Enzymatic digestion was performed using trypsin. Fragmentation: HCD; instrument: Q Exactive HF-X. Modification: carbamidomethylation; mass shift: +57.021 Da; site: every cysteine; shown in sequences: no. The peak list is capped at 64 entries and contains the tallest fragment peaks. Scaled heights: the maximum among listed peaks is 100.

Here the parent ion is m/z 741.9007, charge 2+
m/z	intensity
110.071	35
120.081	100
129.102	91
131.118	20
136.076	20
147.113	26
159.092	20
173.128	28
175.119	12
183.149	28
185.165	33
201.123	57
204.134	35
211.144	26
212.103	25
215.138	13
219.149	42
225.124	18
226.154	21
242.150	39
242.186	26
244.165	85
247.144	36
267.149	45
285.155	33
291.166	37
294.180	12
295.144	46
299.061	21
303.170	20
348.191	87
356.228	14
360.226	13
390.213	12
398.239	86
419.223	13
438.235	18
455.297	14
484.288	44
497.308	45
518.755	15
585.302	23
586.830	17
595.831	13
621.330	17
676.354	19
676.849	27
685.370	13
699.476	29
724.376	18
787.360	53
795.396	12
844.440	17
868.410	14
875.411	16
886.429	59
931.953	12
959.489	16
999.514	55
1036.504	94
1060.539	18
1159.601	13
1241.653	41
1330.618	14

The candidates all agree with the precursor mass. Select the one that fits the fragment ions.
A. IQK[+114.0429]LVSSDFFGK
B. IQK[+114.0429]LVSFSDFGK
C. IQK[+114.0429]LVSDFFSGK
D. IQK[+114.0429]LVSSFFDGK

Choice C (IQK[+114.0429]LVSDFFSGK). For the b and y ions, the match counts are 10 for A, 10 for B, 12 for C and 10 for D.

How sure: 99%
Ion assignments:
  120.081 F immonium
  129.102 y1-H2O
  147.113 y1
  204.134 y2
  225.124 b2-NH3
  242.150 b2
  291.166 y3
  438.235 y4
  455.297 int(K[+114.0429]LV)
  484.288 b3
  585.302 y5
  621.330 y10 2+
  676.354 y11-H2O 2+
  676.849 y11-NH3 2+
  787.360 y7
  886.429 y8
  999.514 y9
  1241.653 y10